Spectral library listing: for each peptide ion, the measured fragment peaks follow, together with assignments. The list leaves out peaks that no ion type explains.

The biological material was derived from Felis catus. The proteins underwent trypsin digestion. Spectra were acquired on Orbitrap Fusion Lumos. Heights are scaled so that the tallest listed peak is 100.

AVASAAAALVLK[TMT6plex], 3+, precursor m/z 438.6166
143.081	6	int(AA)
143.118	46	a2
171.113	18	b2
214.118	10	int(AAA)
230.170	29	cleaved tag
301.150	12	int(ASAA)
376.276	89	y1
471.255	10	b6
489.360	100	y2
524.281	11	b7-18
542.294	15	b7
588.429	48	y3
701.512	10	y4
772.544	10	y5
Match confidence: 99%

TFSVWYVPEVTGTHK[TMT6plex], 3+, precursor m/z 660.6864
110.071	3	H immonium
120.081	12	F immonium
136.076	7	Y immonium
159.091	19	W immonium
159.113	8	int(SV-28)
187.107	3	int(SV)
199.107	7	int(PE-28)
221.128	65	a2
227.102	20	int(PE)
230.170	9	cleaved tag
249.123	25	b2
286.155	10	int(VW)
318.145	41	b3-18
322.155	21	int(WY-28)
326.171	13	int(VPE)
336.156	12	b3
336.206	5	y4^2
350.150	20	int(WY)
373.187	11	int(SVW)
376.276	24	y1
377.723	2	y5-18^2
386.730	8	y5^2
417.213	6	b4-18
427.220	4	int(PEVT)
427.259	4	y6-18^2
436.264	11	y6^2
449.218	6	int(VWY)
500.785	6	y7^2
513.334	28	y2
536.249	5	int(SVWY)
540.306	13	y8-18^2
549.311	100	y8^2
598.845	13	y9^2
614.382	8	y3
671.404	22	y4
772.450	32	y5
784.367	2	b6
871.519	12	y6
1000.563	6	y7
1079.604	3	y8-18
1097.613	77	y8
1196.683	4	y9
Match confidence: 99%

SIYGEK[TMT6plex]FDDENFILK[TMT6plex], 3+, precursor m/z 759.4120
120.080	13	F immonium
136.075	24	Y immonium
173.128	41	a2
201.123	12	b2
221.091	3	int(YG)
230.170	24	cleaved tag
234.122	3	int(NF-28)
244.092	3	int(EN)
245.077	3	int(DE)
262.118	4	int(NF)
376.275	52	y1
378.129	3	int(FDD)
489.360	100	y2
544.329	10	int(GEK[TMT6plex])
602.443	48	y3
620.361	5	int(K[TMT6plex]FD)
691.396	3	int(GEK[TMT6plex]F)
707.392	7	int(YGEK[TMT6plex])
735.387	4	int(K[TMT6plex]FDD)
749.511	17	y4
837.891	3	b12^2
863.553	10	y5
863.991	5	y10^2
879.511	2	a6
907.508	8	b6
957.022	11	y12^2
992.596	6	y6
1038.555	9	y13^2
1107.622	3	y7
1169.606	6	b8
1222.646	4	y8
1284.620	5	b9
1527.715	3	b11
Match confidence: 99%

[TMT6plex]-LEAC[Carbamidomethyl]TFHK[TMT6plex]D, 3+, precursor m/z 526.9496
110.071	67	H immonium
120.080	72	F immonium
133.043	17	C(cam) immonium
230.170	100	cleaved tag
314.684	64	y3^2
315.259	17	a1
343.254	32	b1
472.296	34	b2
491.301	94	y2
543.334	46	b3
544.773	16	b7^2
554.274	12	y7^2
628.359	89	y3
703.363	39	b4
775.427	27	y4
786.399	16	b5-18
804.409	71	b5
923.484	25	a6
951.473	40	b6
Match confidence: 99%

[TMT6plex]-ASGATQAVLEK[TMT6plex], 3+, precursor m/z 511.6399
101.071	12	Q immonium
212.103	12	int(TQ-18)
230.113	6	int(TQ)
230.170	20	cleaved tag
309.705	5	y3^2
376.275	55	y1
388.239	8	b2
445.260	11	b3
487.307	7	y2-18
488.303	5	a4
505.317	77	y2
516.297	51	b4
599.333	25	b5-18
617.344	28	b5
618.401	100	y3
717.405	6	a6
717.469	24	y4
727.391	7	b6-18
745.402	42	b6
788.506	13	y5
816.439	62	b7
915.506	12	b8
Match confidence: 99%